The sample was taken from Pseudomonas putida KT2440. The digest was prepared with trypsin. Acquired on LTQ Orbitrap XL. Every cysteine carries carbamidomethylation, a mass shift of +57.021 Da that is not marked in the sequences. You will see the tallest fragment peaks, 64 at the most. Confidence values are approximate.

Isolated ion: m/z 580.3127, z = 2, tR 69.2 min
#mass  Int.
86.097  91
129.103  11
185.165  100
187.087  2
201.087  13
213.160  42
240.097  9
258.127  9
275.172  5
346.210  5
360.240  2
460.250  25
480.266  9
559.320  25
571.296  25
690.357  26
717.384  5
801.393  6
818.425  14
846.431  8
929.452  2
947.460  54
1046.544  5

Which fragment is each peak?
| m/z | ion |
|---|---|
| 275.172 | y(3) |
| 346.210 | y(4) |
| 460.250 | y(5) |
| 559.320 | y(6) |
| 690.357 | y(7) |
| 818.425 | y(8) |
| 947.460 | y(9) |
| 1046.544 | y(10) |
| 213.160 | b(2) |
| 129.103 | y(1)-H2O |
| 801.393 | y(8)-NH3 |
| 929.452 | y(9)-H2O |
| 185.165 | a(2) |
| 571.296 | parent-H2O 2+ |
| 86.097 | L/I immonium |

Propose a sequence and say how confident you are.
IVEQMVNAGAK (confident, 99%)

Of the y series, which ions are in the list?
y3, y4, y5, y6, y7, y8, y9 and y10.

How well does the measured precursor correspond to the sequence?
Calculated m/z: 580.3106; error: +3.6 ppm.

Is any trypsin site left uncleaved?
None present.

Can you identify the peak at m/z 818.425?
m/z 818.425 represents y(8), namely the last 8 residues (QMVNAGAK), charge 1+.